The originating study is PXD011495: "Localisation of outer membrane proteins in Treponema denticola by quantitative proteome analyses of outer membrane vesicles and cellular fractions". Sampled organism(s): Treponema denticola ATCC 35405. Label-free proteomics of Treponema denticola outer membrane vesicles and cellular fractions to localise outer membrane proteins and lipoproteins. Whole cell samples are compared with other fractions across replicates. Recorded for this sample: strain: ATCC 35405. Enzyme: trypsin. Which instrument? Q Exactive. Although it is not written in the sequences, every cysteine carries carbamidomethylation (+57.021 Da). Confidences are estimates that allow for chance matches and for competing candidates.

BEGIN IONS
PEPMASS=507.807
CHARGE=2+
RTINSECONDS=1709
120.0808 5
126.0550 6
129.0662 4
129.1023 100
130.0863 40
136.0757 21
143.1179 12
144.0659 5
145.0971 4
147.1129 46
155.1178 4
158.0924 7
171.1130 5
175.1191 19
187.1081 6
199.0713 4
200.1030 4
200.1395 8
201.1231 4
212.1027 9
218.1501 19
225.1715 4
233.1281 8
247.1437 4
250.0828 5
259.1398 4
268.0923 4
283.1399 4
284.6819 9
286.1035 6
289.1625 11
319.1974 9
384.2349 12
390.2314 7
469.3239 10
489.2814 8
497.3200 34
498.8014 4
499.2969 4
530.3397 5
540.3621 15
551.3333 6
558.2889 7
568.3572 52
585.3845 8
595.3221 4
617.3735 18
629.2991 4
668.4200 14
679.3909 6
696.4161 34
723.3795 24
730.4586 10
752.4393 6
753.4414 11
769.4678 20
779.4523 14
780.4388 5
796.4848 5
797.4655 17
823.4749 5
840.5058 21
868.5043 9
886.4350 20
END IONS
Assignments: 147.1129 [y1 +K], 218.1501 [y2 +A], 319.1974 [y3 +T], 384.2349 [b3 +RLN], 497.3200 [b4 +L], 568.3572 [b5 +A], 284.6819 [b5^2], 696.4161 [b6 +Q], 797.4655 [b7 +T], 868.5043 [b8 +A], 129.1023 [y1-H2O], 130.0863 [y1-NH3], 200.1395 [y2-H2O], 201.1231 [y2-NH3], 551.3333 [b5-NH3], 679.3909 [b6-NH3], 779.4523 [b7-H2O], 780.4388 [b7-NH3], 390.2314 [b7-H2O^2], 469.3239 [a4], 540.3621 [a5], 668.4200 [a6], 769.4678 [a7], 840.5058 [a8], 498.8014 [precursor-H2O^2], 499.2969 [precursor-NH3^2], 200.1030 [AQ internal]
Best candidate: RLNLAQTAK
Chance of being right: 99%
Not ruled out: none
Modified residues: none
Formula: C43H79N15O13
Monoisotopic mass: 1013.5982 Da
Intensity explained: 64%
Backbone bonds with an ion: 6 of 8
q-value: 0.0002
Protein's organism: Treponema denticola
Stretches of unproven order: R1-N3